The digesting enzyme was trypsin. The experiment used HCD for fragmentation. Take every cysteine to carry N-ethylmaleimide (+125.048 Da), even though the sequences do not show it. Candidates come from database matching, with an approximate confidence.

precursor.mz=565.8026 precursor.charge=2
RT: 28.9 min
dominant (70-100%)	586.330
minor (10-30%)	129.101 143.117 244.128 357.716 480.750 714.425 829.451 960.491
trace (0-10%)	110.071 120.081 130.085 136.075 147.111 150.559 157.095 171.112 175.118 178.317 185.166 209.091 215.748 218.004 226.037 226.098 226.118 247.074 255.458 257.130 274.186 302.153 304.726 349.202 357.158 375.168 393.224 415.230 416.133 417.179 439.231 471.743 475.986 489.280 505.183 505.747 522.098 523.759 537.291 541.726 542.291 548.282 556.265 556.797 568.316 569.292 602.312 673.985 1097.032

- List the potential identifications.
  GLMDKPTNVR
P(correct): 99%

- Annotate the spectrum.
  a2: 143.117
b2: 171.112
y1: 175.118
int DK: 244.128
int MD: 247.074
y2: 274.186
b3: 302.153
y6-NH3 2+: 349.202
y6 2+: 357.716
int MDK: 375.168
y7 2+: 415.230
b4: 417.179
y8-H2O 2+: 471.743
y8 2+: 480.750
y4: 489.280
y9 2+: 537.291
precursor-H2O 2+: 556.797
y5-H2O: 568.316
y5: 586.330
y6: 714.425
y7: 829.451
y8: 960.491